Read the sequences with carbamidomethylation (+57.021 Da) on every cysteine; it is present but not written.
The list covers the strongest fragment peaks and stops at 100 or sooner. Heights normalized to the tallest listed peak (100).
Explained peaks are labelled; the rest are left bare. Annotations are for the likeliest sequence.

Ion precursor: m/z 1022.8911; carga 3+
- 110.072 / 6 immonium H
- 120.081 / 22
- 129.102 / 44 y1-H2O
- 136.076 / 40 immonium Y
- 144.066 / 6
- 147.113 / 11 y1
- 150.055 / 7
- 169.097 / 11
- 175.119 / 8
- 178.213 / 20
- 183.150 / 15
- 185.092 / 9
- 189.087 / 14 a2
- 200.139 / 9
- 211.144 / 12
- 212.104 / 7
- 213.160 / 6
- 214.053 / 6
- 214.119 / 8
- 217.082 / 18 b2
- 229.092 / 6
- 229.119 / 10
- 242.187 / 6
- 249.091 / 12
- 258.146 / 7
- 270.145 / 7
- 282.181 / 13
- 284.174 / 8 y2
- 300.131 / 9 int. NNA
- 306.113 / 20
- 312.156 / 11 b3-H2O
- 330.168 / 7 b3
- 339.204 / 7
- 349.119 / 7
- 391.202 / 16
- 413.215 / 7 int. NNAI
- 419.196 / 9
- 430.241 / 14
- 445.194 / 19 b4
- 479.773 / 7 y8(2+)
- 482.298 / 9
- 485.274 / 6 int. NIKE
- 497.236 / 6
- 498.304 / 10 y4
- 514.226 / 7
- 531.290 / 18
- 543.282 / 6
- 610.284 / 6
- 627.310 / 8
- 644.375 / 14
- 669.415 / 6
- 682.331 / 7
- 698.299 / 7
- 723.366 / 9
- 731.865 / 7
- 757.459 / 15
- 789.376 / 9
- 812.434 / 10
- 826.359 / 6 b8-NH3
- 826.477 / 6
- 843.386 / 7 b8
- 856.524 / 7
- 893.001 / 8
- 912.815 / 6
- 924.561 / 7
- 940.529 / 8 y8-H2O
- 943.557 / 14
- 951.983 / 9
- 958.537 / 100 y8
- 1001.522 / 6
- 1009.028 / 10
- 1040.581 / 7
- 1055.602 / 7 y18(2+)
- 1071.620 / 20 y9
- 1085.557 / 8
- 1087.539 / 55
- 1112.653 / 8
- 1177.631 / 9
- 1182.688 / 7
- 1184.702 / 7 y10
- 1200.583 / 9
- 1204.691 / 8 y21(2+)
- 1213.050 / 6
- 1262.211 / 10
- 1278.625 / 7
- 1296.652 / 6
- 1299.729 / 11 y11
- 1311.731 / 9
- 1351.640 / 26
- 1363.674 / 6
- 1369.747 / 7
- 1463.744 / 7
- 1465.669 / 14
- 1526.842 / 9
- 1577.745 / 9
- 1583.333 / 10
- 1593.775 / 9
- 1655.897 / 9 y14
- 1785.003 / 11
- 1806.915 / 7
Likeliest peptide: DTLDVNNAIVNIKENLDLIPSYITLHK isolated at M+1, 85%
Modified residues: none; Order taken from the database: D1-T2, V5-N6, N7-A8, V10-K13, E14-L16, P20-I23, T24-L25

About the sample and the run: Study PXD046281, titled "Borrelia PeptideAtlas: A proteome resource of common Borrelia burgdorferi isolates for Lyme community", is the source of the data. The material is from Borreliella burgdorferi.